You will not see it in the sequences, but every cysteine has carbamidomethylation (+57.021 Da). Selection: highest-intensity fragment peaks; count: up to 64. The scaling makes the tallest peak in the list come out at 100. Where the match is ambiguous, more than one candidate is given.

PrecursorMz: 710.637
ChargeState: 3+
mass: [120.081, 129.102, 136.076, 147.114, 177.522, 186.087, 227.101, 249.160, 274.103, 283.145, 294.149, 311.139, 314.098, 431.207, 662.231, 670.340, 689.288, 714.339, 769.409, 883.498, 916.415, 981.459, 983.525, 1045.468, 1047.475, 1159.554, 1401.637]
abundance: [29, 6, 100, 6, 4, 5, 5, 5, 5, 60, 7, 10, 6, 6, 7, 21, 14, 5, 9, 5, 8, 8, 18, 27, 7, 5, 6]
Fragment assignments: 147.114 (y_1 +K), 294.149 (y_2 +M(ox)), 431.207 (y_3 +H), 689.288 (y_5 +EE), 916.415 (y_7 +NL), 1045.468 (y_8 +E), 1401.637 (y_11 +NEI), 311.139 (b_2 +YF), 129.102 (y_1-H2O), 981.459 (y_8-CH4SO), 283.145 (a_2), 120.081 (immonium F), 136.076 (immonium Y)
Best match: YFDSESNEIENLEEHM(ox)K
Confidence in the match: 99%
Runners-up: nothing close
PTMs: oxidation on M16; Calculated monoisotopic mass: 2128.8895 Da; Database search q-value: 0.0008; Source protein: Coiled-coil domain-containing protein 97 (LOC113497170, A0A7E5VVS6); Position in protein: 297-313; Protein's organism: Trichoplusia ni; Precursor neutral mass: 2128.889 Da; Residues whose order the peaks leave open: Y1-F2, D3-S6, N7-I9, N11-L12

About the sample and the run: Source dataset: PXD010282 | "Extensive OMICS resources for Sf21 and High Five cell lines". Species listed for the study: Spodoptera frugiperda and Trichoplusia ni. The sample: strain: High Five; material: cells; extract: tryptic peptides, high pH reversed-phase prefractionated; method: MaxQuant Andromeda peak list, HCD FTMS. Protein cleavage by trypsin. Where isotope peaks gave a fragment's charge, it was converted to its singly charged m/z.